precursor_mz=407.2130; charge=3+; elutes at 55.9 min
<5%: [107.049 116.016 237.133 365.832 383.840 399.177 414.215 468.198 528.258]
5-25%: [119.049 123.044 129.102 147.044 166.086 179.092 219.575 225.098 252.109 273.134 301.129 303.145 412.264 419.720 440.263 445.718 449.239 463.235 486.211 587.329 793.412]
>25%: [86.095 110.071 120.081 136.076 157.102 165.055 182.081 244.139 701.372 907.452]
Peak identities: 182.08: y1 +Y, 244.14: b2 +RS, 440.26: b4 +PV, 587.33: b5 +F, 701.37: b6 +N, 419.72: b7²⁺ +H, 463.24: b8²⁺ +S, 907.45: b8-H2O, 412.26: a4, 225.10: int HS, 252.11: int NH, 399.18: int FNH, 486.21: int FNHS, 86.10: L/I immonium, 110.07: H immonium, 120.08: F immonium, 136.08: Y immonium
Best hit: RSPVFNHSLY
Probability: 99%
Close rivals: nothing close
Molecular formula: C56H82N16O15
Calculated mass: 1218.6146 Da
Error: +2.1 ppm
Explained intensity: 71%
Bonds covered: 7 of 9
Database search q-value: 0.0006
Protein match: Mediator of RNA polymerase II transcription subunit 15 (MED15, Q96RN5)
Location: 630-639
Protein's organism: Homo sapiens
Measured neutral mass: 1218.617 Da

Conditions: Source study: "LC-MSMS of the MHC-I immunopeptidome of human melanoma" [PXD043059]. The biological material was derived from Homo sapiens. Recorded for this sample: extract: MHC class I immunoprecipitated peptides. Which protease was used? None; the peptides were measured undigested. Mass spectrometer: orbitrap.